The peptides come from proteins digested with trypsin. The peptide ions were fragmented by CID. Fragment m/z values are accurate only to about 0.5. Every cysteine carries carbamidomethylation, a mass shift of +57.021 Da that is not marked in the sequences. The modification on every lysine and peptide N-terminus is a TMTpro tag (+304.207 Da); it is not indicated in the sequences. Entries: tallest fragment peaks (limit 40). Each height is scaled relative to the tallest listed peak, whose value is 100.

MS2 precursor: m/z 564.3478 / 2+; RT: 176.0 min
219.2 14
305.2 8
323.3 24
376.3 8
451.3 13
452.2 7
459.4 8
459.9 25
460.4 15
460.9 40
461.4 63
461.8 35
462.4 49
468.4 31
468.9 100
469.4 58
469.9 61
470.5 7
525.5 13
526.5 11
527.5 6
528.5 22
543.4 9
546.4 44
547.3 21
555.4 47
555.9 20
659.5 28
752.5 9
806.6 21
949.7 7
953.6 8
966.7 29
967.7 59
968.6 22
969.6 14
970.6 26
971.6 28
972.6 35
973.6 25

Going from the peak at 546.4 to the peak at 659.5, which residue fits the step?
The spacing comes out at 113.1. That corresponds to leucine or isoleucine (L/I), residue mass 113.1.

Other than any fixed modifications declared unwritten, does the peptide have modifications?
No, there is none to report.

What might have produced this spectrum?
AGILFFR
Assignment confidence: 98%
Other candidates: n/a

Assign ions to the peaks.
305.2,y2-NH3
376.3,b1
451.3,y3-H2O
469.4,y3
528.5,b3-H2O
546.4,b3
547.3,b3 isotope
555.4,precursor-H2O²⁺
659.5,b4
752.5,y6
806.6,b5
953.6,b6